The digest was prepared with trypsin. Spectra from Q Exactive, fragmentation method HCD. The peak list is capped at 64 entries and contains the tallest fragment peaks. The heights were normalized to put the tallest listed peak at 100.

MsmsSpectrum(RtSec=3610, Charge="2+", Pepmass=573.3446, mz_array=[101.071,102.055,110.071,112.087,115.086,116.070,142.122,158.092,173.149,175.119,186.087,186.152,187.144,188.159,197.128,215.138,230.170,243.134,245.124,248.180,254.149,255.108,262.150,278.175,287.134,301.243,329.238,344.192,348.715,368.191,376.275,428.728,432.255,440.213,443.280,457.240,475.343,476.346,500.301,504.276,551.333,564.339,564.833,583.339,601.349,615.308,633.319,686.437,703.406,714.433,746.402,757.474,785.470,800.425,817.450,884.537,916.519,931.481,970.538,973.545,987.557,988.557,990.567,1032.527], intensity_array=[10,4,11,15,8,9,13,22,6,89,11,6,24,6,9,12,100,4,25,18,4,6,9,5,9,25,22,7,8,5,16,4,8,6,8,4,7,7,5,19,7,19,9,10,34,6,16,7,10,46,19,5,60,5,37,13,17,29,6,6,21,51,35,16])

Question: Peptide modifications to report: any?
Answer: Yes, the peptide carries a TMT 6/10/11-plex tag on the N-terminus.

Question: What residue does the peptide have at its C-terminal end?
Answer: Arginine, symbol R.

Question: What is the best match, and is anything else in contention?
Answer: (+229.16)-VNGTLAVSR
Est. probability: 99%
Also possible: n/a

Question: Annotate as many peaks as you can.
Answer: 230.170 (intact tag); 175.119 (y_1); 785.470 (b_6); 714.433 (b_5); 817.450 (y_8); 601.349 (b_4); 301.243 (a_1); 245.124 (y_2-NH3); 187.144 (internal TL-CO); 329.238 (b_1); 158.092 (y_1-NH3); 564.339 (precursor-H2O 2+); 112.087 (imm. R-NH3); 884.537 (b_7); 215.138 (internal TL); 583.339 (b_4-H2O); 703.406 (y_7); 197.128 (internal TL-H2O); 262.150 (y_2); 564.833 (precursor-NH3 2+); 443.280 (b_2); 432.255 (y_4); 344.192 (y_3-NH3); 686.437 (a_5); 800.425 (y_8-NH3); 500.301 (b_3); 757.474 (a_6)

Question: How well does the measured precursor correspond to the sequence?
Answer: The expected m/z is 573.3456, making the error -1.8 ppm.

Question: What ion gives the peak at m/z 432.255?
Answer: The signal at m/z 432.255 corresponds to y_4, namely the last 4 residues (AVSR), charge 1+.